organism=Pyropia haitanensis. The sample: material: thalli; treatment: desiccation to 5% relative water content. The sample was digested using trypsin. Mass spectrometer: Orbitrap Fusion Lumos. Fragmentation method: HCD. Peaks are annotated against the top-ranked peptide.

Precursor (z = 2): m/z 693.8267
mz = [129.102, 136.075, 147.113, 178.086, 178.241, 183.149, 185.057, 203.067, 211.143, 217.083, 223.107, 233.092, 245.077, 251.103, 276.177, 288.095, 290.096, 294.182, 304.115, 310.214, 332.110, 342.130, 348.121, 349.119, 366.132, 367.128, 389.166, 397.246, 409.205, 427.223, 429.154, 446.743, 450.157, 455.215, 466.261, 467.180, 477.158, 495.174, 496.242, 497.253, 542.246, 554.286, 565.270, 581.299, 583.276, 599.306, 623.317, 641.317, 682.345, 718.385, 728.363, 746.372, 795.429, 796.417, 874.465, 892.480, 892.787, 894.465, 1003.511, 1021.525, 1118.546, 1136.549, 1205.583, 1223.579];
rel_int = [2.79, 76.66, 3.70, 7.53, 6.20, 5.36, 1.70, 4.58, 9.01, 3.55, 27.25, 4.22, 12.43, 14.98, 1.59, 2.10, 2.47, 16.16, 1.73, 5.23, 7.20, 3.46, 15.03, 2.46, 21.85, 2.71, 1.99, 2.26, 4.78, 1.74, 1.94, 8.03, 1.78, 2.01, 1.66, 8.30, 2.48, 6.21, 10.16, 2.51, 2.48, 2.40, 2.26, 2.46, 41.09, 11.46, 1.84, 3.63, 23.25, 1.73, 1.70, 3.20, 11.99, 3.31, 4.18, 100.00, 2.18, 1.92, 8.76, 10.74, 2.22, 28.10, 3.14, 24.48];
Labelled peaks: y1+ 147.113 | y2+ 294.182 | y3+ 409.205 | y4+ 496.242 | y5+ 583.276 | y6+ 682.345 | y7+ 795.429 | y8+ 892.480 | y8++ 446.743 | y9+ 1021.525 | y10+ 1136.549 | y11+ 1223.579 | b2+ 251.103 | b3+ 366.132 | b4+ 495.174 | y1-H2O+ 129.102 | y5-H2O+ 565.270 | y8-H2O+ 874.465 | y9-H2O+ 1003.511 | y10-H2O+ 1118.546 | y11-H2O+ 1205.583 | b2-H2O+ 233.092 | b3-H2O+ 348.121 | b4-H2O+ 477.158 | a2+ 223.107 | a4+ 467.180 | PL-CO internal 183.149 | SD-H2O internal 185.057 | SD internal 203.067 | PL internal 211.143 | DE-CO internal 217.083 | DE internal 245.077 | PLV internal 310.214 | SDE internal 332.110 | DEP internal 342.130 | VSSD internal 389.166 | PLVS internal 397.246 | DEPL internal 455.215 | PLVSSD internal 599.306 | imm. Y 136.075
Plausible peptides:
1. YSDEPLVSSDFK (0.99)
Mods: none | Error: +2.7 ppm | Cleavages seen: 11 of 11 | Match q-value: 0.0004 | Observed mass: 1385.639 Da